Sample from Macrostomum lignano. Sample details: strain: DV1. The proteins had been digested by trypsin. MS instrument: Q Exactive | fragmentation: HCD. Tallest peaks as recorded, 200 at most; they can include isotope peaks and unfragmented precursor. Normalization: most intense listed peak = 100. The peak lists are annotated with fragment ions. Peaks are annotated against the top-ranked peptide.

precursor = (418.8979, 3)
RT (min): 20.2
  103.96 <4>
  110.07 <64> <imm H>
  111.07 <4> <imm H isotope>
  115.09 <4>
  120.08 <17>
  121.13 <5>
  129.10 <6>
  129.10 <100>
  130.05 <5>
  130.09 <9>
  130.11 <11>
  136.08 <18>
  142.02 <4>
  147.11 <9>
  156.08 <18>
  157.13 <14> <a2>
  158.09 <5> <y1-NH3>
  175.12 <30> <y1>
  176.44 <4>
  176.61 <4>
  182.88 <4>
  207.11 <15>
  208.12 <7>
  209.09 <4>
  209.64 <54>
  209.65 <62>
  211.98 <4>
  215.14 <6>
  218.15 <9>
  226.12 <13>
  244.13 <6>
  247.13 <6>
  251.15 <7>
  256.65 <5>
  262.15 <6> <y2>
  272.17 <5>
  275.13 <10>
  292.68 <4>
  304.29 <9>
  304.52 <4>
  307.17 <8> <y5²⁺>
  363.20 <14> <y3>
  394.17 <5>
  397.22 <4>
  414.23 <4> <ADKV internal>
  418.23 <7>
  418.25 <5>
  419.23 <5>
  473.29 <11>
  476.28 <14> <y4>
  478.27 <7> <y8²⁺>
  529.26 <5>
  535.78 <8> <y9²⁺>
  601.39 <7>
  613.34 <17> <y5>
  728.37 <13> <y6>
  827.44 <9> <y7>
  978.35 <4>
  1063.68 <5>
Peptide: LADKVDHLTSR
Match probability: 99%
Modifications: none
Formula: C53H91N17O18
Monoisotopic mass: 1253.6728 Da
Mass error: -0.7 ppm
Intensity explained: 30%
Protein match: Uncharacterized protein (BOX15_Mlig025816g1, A0A267FBP6)
Residues: 417-427
Organism: Macrostomum lignano